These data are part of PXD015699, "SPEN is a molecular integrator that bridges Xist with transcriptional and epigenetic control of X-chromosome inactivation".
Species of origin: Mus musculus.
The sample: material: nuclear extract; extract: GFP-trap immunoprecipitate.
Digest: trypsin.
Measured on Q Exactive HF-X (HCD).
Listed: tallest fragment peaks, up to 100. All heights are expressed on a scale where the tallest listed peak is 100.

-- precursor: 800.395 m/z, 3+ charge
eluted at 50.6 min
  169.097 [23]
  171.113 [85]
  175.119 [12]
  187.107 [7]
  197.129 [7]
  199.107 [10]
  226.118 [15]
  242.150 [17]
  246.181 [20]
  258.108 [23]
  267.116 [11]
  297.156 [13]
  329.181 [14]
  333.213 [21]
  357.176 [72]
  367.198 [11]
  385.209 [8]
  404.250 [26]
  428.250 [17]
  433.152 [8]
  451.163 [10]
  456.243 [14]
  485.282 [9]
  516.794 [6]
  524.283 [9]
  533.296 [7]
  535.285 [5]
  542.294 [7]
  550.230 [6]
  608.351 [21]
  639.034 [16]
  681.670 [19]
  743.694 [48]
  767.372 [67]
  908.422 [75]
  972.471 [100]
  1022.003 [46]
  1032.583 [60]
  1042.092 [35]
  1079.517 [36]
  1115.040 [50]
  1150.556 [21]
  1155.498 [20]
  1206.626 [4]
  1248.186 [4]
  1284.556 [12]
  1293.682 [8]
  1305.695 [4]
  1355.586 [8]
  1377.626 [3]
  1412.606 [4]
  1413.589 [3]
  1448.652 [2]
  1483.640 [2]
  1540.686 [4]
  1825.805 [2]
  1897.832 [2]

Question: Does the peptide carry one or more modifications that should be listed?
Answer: None.

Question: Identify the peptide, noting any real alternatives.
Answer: VAADVKEYERENVDTFEASVK
Confidence: firm

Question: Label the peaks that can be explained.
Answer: y2 +VK = 246.181; y3 +S = 333.213; y4 +A = 404.250; y5 +E = 533.296; y15++ = 908.422; y16++ +K = 972.471; y17++ +V = 1022.003; y18++ +D = 1079.517; y19++ +A = 1115.040; y19+++ = 743.694; y20++ +A = 1150.556; y20+++ = 767.372; b2 +VA = 171.113; b3 +A = 242.150; b4 +D = 357.176; b5 +V = 456.243; a4 = 329.181; a5 = 428.250; internal-SV-H2O = 169.097; internal-SV = 187.107; internal-AAD = 258.108